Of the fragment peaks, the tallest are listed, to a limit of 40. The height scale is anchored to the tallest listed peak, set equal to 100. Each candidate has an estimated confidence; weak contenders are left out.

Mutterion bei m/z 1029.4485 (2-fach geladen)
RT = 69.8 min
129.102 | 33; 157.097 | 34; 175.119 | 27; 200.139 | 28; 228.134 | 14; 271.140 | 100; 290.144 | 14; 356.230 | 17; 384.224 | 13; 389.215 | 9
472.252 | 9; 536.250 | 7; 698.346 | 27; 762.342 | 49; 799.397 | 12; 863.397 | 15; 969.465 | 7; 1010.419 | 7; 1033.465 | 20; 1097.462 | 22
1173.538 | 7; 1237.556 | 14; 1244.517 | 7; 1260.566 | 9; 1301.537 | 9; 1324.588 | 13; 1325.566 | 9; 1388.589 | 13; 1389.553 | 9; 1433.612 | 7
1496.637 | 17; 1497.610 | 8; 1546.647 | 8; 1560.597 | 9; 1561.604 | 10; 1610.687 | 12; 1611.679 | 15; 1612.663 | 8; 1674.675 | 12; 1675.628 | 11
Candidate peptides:
1) GVNINGDSGFSM(+15.99)TPEM(+15.99)VDR (secure)
Modifications: oxidation on M12 and oxidation on M16 | Chemical formula: C83H132N24O33S2 | Explained intensity: 81% | Cleavages seen: 14 of 18 | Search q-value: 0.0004 | From protein: Ammonium transporter (NDI2, A0A7G4RNI2) | Location: 502-520 | Order not fixed by the main ion series: G1-V2, N5-D7, P14-E15
Fragment ions: a2 = 129.102; b2 = 157.097; y1 = 175.119; int(NI-CO) = 200.139; int(NI) = 228.134; b3 = 271.140; y2 = 290.144; a4 = 356.230; b4 = 384.224; y3 = 389.215; y4-CH4SO = 472.252; y4 = 536.250; y6-CH4SO = 698.346; y6 = 762.342; y7-CH4SO = 799.397; y7 = 863.397; y8 = 1010.419; y9-CH4SO = 1033.465; y9 = 1097.462; y11-CH4SO = 1237.556; y10 = 1244.517; y11 = 1301.537; y12-CH4SO = 1324.588; y12 = 1388.589; y14-CH4SO = 1496.637; y15 = 1674.675

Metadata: Sampled organism(s): Chlorella vulgaris. Digestion of the proteins employed trypsin. How were the spectra acquired? On Q Exactive, using HCD.